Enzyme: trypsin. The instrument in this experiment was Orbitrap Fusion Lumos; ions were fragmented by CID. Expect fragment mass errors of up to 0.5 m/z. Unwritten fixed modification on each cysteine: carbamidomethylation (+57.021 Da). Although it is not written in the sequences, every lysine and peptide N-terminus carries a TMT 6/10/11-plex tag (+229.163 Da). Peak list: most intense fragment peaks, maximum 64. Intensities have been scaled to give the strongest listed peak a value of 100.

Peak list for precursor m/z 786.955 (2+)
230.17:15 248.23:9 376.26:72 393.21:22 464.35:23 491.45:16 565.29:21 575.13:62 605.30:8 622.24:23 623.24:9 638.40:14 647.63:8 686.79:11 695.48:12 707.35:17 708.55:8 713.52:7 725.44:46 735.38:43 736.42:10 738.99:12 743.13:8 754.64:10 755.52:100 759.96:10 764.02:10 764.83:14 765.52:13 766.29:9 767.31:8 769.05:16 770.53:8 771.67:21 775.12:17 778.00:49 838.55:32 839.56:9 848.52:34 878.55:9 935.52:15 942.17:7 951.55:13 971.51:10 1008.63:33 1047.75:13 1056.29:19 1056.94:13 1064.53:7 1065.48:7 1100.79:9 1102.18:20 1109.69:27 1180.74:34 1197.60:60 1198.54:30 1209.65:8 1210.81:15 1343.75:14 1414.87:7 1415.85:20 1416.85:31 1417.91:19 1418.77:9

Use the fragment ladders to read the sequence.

The precursor m/z of 786.955 at charge 2+ translates to a neutral mass of 1571.895 Da.

Reading from the C-terminal end, the y series starts at water plus a proton (19.018):
y1 376.26: +357.24 = K(+229.16)
y2 491.45: +115.19 = D
y3 638.40: +146.95 = F
y4 725.44: +87.04 = S
y5 838.55: +113.11 = L/I
y6 951.55: +113.00 = L/I
y7 1008.63: +57.08 = G
y8 1109.69: +101.06 = T
y9 1180.74: +71.05 = A
Remaining mass between the last y ion and MH+: 392.16 = Y with the terminal +229.16

Here is the b series, read from the N-terminus and starting from a proton (1.007):
b1 393.21: +392.20 = Y with the terminal +229.16
b2 464.35: +71.14 = A
b3 565.29: +100.94 = T
b4 622.24: +56.95 = G
b5 735.38: +113.14 = L/I
b6 848.52: +113.14 = L/I
b7 935.52: +87.00 = S
b9 1197.60: +262.08 = perhaps D + F, or D + M(+15.99), or M + M, or V + Y (order unknown)
Difference between MH+ less water and the last b ion: 357.29 = K(+229.16)

We match the spectrum to YATGILSFDK, calculated mass 1571.896 Da. The mass differences alone cannot distinguish L from I.

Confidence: confident, 99%
Fragment ions:
376.26,y1
491.45,y2
638.40,y3
725.44,y4
838.55,y5
951.55,y6
1008.63,y7
1109.69,y8
1180.74,y9
393.21,b1
464.35,b2
565.29,b3
622.24,b4
735.38,b5
848.52,b6
935.52,b7
1197.60,b9
707.35,y4-18
605.30,b4-17
1064.53,b8-18
778.00,prec-18^2
623.24,b4 isotope
708.55,y4-18 isotope
736.42,b5 isotope
839.56,y5 isotope
1198.54,b9 isotope